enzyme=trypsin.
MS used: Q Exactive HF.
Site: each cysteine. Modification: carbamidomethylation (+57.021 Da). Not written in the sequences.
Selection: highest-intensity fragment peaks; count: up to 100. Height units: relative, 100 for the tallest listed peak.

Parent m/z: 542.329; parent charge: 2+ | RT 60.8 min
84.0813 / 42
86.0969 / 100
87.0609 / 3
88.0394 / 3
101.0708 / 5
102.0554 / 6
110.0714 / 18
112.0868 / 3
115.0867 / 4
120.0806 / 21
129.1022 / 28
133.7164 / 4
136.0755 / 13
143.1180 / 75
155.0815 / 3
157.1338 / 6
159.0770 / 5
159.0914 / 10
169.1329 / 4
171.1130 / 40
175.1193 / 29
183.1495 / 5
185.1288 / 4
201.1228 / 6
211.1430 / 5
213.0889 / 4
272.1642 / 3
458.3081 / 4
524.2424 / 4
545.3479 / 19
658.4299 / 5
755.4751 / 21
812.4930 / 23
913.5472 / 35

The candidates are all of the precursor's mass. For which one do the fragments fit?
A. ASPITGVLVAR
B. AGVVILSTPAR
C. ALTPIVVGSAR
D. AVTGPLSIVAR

It's D: AVTGPLSIVAR.

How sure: very strong
Peaks accounted for: 86.10 (imm. L/I), 112.09 (imm. R-NH3), 143.12 (a2+), 155.08 (internal-GP), 159.08 (internal-TG), 171.11 (b2+), 175.12 (y1+), 183.15 (internal-PL-CO), 201.12 (internal-VT), 211.14 (internal-PL), 272.16 (b3+), 458.31 (y4+), 545.35 (y5+), 658.43 (y6+), 755.48 (y7+), 812.49 (y8+), 913.55 (y9+)